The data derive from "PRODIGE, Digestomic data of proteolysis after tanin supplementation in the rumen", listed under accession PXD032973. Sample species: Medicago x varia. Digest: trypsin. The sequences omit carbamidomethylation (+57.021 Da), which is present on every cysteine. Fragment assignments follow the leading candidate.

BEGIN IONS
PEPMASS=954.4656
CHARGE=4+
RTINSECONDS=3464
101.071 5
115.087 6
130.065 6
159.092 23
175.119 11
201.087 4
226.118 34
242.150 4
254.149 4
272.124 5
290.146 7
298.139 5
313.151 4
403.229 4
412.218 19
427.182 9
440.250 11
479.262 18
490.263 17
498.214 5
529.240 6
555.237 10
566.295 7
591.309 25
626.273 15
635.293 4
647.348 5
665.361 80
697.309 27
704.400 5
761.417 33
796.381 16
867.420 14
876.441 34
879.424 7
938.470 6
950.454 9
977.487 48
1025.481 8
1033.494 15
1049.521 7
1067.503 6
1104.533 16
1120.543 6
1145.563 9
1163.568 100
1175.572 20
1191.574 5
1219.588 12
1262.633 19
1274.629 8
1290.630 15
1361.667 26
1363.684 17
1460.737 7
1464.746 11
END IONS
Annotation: 175.119 (y1 +R); 290.146 (y2 +D); 403.229 (y3 +L); 490.263 (y4 +S); 591.309 (y5 +T); 704.400 (y6 +L); 761.417 (y7 +G); 876.441 (y8 +D); 977.487 (y9 +T); 1163.568 (y10 +W); 1262.633 (y11 +V); 1363.684 (y12 +T); 1464.746 (y13 +T); 412.218 (b4); 566.295 (b6 +PG); 665.361 (b7 +V); 1219.588 (b13); 1290.630 (b14 +A); 1361.667 (b15 +A); 1460.737 (b16 +V); 867.420 (y15-18^2); 1033.494 (y19-18^2); 647.348 (b7-18); 201.087 (internal-AE); 226.118 (internal-PQ); 242.150 (internal-AAV); 254.149 (internal-PGV); 272.124 (internal-AAE); 298.139 (internal-PAE); 313.151 (internal-SPQ); 427.182 (internal-PAEE); 479.262 (internal-PQPGV); 555.237 (internal-PAEEAG); 101.071 (immonium Q); 159.092 (immonium W)
Best hit: VSPQPGVPAEEAGAAVAAESSTGTWTTVWTDGLTSLDR
How sure: 0.99
Not ruled out: none found
Mods: none | Elemental formula: C165H256N44O60 | Calculated monoisotopic mass: 3813.8333 Da | Explained intensity: 76% | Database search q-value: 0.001 | Neutral mass: 3813.833 Da